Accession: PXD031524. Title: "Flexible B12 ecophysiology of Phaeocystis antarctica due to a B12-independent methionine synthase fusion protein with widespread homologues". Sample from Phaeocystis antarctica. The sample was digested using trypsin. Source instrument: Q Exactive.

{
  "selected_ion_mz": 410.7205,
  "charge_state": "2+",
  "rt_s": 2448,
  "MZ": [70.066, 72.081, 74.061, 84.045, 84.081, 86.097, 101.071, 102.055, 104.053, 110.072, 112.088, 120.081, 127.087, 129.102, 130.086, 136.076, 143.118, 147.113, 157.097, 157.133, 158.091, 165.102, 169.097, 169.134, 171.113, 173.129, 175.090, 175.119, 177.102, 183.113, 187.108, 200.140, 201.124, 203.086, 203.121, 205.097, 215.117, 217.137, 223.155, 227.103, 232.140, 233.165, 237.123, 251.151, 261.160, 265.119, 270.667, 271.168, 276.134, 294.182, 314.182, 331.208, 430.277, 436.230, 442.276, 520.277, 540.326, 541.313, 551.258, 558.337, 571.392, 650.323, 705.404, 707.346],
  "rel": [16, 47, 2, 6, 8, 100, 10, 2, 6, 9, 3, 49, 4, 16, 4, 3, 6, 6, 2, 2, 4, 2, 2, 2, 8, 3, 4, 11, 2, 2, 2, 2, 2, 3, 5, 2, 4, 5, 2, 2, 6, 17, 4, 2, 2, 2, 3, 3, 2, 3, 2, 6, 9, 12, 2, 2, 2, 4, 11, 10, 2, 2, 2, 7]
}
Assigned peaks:
175.119 → y1
232.140 → y2
436.230 → y4
551.258 → y5
276.134 → y5++
650.323 → y6
707.346 → y7
171.113 → b2
158.091 → y1-NH3
215.117 → y2-NH3
143.118 → a2
129.102 → int GV-CO
157.097 → int GV
177.102 → int GF-CO
205.097 → int GF
72.081 → imm V
86.097 → imm L/I
112.088 → imm R-NH3
120.081 → imm F
Best hit: LGVN[Deamidated]GFGR, probability 0.99
Error: +3.1 ppm | Bonds covered: 6 of 7 | Protein: Glyceraldehyde-3-phosphate dehydrogenase (PANT1444_LOCUS10262, A0A7S0EMD8) | Observed mass: 819.426 Da | Stretches of unproven order: G5-F6